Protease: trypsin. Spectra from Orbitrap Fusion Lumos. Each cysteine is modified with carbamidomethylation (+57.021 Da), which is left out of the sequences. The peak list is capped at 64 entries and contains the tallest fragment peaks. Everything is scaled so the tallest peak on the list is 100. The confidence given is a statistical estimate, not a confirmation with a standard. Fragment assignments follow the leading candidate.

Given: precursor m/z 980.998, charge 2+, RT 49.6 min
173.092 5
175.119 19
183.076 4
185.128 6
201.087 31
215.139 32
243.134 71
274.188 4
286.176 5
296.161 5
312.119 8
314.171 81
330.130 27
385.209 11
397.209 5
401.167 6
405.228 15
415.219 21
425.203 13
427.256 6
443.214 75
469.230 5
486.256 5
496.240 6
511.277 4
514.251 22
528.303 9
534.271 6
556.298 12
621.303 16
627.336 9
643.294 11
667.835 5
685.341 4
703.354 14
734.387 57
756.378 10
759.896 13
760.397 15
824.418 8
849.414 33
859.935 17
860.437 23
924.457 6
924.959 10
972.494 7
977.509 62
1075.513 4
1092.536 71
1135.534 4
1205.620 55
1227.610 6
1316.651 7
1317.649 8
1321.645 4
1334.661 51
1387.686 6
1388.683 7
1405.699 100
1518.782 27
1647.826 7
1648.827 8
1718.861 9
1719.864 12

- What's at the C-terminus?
  R = arginine.

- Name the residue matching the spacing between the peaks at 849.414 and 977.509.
  With a residue mass of 128.095, lysine (K) matches the gap of 128.095.

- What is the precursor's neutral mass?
  Neutral mass = 2 × (m/z − 1.00728) = 1959.981 Da.

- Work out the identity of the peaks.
  internal-EA-CO 173.09, y(1) 175.12, internal-EA-H2O 183.08, internal-IA 185.13, internal-EA 201.09, a(2) 215.14, b(2) 243.13, y(2) 274.19, a(3) 286.18, b(3)-H2O 296.16, internal-EAE-H2O 312.12, b(3) 314.17, internal-EAE 330.13, internal-AEIA 385.21, y(3) 405.23, a(4) 415.22, b(4)-H2O 425.20, internal-IAEI 427.26, b(4) 443.21, internal-EIDK 486.26, a(5) 528.30, y(4) 534.27, b(5) 556.30, y(5) 621.30, b(6) 627.34, y(11)++ 667.84, y(12)++ 703.35, y(6) 734.39, b(7) 756.38, y(13)++ 759.90, y(13)++ iso1 760.40, y(14)++ 824.42, y(7) 849.41, y(15)++ 859.94, y(15)++ iso1 860.44, y(16)++ 924.46, y(16)++ iso1 924.96, precursor-NH3++ 972.49, y(8) 977.51, y(9)-NH3 1075.51, y(9) 1092.54, y(10) 1205.62, b(11) 1227.61, y(11)-H2O 1316.65, y(11)-H2O iso1 1317.65, y(11) 1334.66, y(12)-H2O 1387.69, y(12)-NH3 1388.68, y(12) 1405.70, y(13) 1518.78, y(14) 1647.83, y(14) iso1 1648.83, y(15) 1718.86, y(15) iso1 1719.86

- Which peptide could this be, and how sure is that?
  IEAEIAEIDKDLSEMVR
Match probability: 0.99